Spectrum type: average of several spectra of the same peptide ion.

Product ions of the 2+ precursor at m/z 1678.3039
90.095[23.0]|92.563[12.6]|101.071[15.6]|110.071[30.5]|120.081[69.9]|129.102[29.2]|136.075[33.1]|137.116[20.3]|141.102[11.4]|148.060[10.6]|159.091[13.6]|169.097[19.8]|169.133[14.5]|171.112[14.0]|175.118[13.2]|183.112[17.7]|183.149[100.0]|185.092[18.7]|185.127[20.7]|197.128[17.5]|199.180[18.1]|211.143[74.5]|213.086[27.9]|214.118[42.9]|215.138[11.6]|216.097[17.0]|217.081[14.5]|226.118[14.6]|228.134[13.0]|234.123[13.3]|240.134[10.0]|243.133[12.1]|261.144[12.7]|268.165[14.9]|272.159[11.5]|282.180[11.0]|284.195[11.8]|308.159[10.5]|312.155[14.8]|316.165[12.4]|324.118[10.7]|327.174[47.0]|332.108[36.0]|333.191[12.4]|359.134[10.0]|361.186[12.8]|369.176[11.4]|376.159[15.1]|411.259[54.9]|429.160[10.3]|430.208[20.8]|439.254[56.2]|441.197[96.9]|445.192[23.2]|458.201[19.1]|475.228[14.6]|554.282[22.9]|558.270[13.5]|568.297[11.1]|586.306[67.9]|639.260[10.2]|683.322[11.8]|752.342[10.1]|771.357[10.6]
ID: VNFGGVTFFSGDHLYADNTGIILSEDPLDIE
Match confidence: 60%
What each peak is: 441.197 = internal DPLD, 120.081 = immonium F, 586.306 = y5, 439.254 = internal PLDI, 214.118 = b2, 332.108 = internal SED, 136.075 = immonium Y, 110.071 = immonium H, 445.192 = internal LSED, 458.201 = b5-NH3, 376.159 = internal NFGG, 475.228 = b5, 361.186 = b3, 261.144 = y2, 333.191 = a3, 243.133 = y2-H2O, 683.322 = y6-H2O, 284.195 = internal GII, 272.159 = internal TGI, 568.297 = y5-H2O, 148.060 = y1, 429.160 = internal SEDP

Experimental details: The sample comes from Escherichia coli. These are HCD spectra.